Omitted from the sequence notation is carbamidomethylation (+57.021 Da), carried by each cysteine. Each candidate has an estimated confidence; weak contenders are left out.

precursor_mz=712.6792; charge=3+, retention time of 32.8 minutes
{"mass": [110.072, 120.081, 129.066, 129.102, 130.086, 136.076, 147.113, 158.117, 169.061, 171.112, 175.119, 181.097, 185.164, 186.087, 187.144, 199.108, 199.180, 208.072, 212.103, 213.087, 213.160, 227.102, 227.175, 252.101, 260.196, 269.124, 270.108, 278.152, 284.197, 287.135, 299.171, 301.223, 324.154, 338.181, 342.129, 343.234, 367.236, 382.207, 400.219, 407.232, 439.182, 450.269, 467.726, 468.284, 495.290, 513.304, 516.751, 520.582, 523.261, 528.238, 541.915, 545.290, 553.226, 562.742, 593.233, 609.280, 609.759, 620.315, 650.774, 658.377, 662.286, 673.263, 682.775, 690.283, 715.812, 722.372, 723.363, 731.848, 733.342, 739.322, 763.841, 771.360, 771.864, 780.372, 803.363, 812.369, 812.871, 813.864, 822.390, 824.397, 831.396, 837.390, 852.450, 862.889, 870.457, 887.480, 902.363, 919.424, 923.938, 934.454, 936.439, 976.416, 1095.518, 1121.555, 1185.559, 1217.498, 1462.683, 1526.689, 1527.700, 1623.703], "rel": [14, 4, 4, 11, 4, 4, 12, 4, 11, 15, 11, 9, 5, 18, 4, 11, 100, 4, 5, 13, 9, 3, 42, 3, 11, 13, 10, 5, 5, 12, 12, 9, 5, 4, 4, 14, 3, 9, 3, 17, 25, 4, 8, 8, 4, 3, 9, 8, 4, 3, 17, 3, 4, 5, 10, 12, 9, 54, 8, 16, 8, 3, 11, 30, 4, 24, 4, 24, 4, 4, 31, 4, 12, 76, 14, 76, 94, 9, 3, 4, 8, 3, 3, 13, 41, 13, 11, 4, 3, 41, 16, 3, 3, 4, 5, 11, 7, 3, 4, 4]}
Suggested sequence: LLGQTPPEDNHPDLSDM(ox)LK (very high, 99%)
Mods: oxidation on M17 | Molecular formula: C91H146N24O33S | Precursor error: -2.2 ppm | From protein: N-acetyllactosaminide beta-1,3-N-acetylglucosaminyltransferase 2 (B3GNT2, Q9NY97) | Protein's organism: Homo sapiens | Measured neutral mass: 2135.016 Da | Order not fixed by the main ion series: P7-D9, N10-H11, S15-D16
Fragment assignments:
110.072 → imm H
129.102 → y1-18
130.086 → y1-17
147.113 → y1
199.180 → a2
227.175 → b2
260.196 → y2
269.124 → int. GQT-18
284.197 → b3
287.135 → int. GQT
299.171 → int. LGQ
324.154 → int. PPE
342.129 → int. PED
343.234 → y3-64
400.219 → int. LGQT
407.232 → y3
439.182 → int. PPED
467.726 → y8(2+)
495.290 → b5-18
513.304 → b5
545.290 → y5-64
553.226 → int. PPEDN
593.233 → int. PEDNH
609.280 → y5
658.377 → y6-64
690.283 → int. PPEDNH
722.372 → y6
731.848 → y13-64(2+)
763.841 → y13(2+)
780.372 → y14-64(2+)
803.363 → y14-18(2+)
812.369 → y14(2+)
812.871 → y14(2+) M+1
837.390 → y7
862.889 → y15(2+)
870.457 → y8-64
934.454 → y8
1121.555 → y10-64
1185.559 → y10
1462.683 → y13-64
1526.689 → y13
1527.700 → y13 M+1
1623.703 → y14

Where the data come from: This one is from Homo sapiens. The spectra were recorded with HCD fragmentation.